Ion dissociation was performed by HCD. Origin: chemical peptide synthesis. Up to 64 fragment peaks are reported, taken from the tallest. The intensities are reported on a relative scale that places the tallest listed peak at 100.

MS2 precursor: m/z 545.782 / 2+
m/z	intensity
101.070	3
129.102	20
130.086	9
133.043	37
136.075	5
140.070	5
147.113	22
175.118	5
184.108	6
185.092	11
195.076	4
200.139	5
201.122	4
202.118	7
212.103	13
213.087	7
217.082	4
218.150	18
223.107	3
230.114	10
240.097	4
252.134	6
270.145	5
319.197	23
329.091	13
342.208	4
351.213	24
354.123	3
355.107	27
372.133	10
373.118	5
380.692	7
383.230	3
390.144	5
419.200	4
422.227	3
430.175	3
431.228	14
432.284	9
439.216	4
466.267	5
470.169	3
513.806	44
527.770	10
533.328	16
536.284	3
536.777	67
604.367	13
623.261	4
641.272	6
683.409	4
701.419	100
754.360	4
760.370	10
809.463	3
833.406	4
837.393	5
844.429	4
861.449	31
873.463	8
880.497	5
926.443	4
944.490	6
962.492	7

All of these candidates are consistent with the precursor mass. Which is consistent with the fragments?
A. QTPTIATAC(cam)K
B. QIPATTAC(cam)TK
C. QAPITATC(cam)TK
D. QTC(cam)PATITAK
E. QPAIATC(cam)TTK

QTC(cam)PATITAK, choice D.

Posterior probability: 99%
Fragment ions:
| m/z | ion |
|---|---|
| 147.11 | y(1)+ |
| 218.15 | y(2)+ |
| 319.20 | y(3)+ |
| 432.28 | y(4)+ |
| 533.33 | y(5)+ |
| 604.37 | y(6)+ |
| 701.42 | y(7)+ |
| 351.21 | y(7)++ |
| 861.45 | y(8)+ |
| 431.23 | y(8)++ |
| 962.49 | y(9)+ |
| 230.11 | b(2)+ |
| 390.14 | b(3)+ |
| 129.10 | y(1)-H2O+ |
| 130.09 | y(1)-NH3+ |
| 200.14 | y(2)-H2O+ |
| 201.12 | y(2)-NH3+ |
| 683.41 | y(7)-H2O+ |
| 342.21 | y(7)-H2O++ |
| 844.43 | y(8)-NH3+ |
| 422.23 | y(8)-H2O++ |
| 944.49 | y(9)-H2O+ |
| 212.10 | b(2)-H2O+ |
| 213.09 | b(2)-NH3+ |
| 372.13 | b(3)-H2O+ |
| 373.12 | b(3)-NH3+ |
| 470.17 | b(4)-NH3+ |
| 641.27 | b(6)-H2O+ |
| 754.36 | b(7)-H2O+ |
| 926.44 | b(9)-H2O+ |
| 101.07 | a(1)+ |
| 202.12 | a(2)+ |
| 536.78 | precursor-H2O++ |
| 252.13 | internal PAT-H2O |
| 270.15 | internal PAT |
| 383.23 | internal PATI |
| 430.18 | internal TC(cam)PA |
| 133.04 | Imm-C(cam) |